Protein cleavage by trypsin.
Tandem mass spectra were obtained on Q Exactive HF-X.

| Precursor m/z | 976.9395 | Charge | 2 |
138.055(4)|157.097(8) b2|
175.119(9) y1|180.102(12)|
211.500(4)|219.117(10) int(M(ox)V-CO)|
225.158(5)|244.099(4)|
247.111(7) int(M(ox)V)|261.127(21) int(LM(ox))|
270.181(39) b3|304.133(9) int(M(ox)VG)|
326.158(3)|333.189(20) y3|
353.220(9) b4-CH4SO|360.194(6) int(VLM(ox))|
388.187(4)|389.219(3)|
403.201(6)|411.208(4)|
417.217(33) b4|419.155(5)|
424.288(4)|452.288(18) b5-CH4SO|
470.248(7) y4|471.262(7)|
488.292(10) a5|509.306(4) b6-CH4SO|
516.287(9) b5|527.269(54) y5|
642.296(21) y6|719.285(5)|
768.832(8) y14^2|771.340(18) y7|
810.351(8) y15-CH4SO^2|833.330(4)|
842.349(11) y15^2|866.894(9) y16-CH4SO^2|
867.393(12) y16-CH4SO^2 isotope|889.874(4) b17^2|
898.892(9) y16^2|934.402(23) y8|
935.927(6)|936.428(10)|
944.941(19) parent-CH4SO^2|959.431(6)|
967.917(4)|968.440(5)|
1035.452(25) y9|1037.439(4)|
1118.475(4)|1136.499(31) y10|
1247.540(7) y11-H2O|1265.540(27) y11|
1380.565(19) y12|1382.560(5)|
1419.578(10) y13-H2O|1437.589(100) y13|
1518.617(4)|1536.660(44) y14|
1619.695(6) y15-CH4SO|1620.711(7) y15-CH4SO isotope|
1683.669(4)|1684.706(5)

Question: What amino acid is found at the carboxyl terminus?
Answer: Arginine [R].

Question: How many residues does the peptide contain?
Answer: The peptide has 18 residues.

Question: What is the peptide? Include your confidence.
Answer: GVLM(ox)VGN(deam)ETTYEDGHGTR
ID confidence: confident
Not ruled out: none

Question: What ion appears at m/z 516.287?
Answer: The m/z 516.287 peak is b5, meaning the first 5 residues (GVLMV), charge 1+.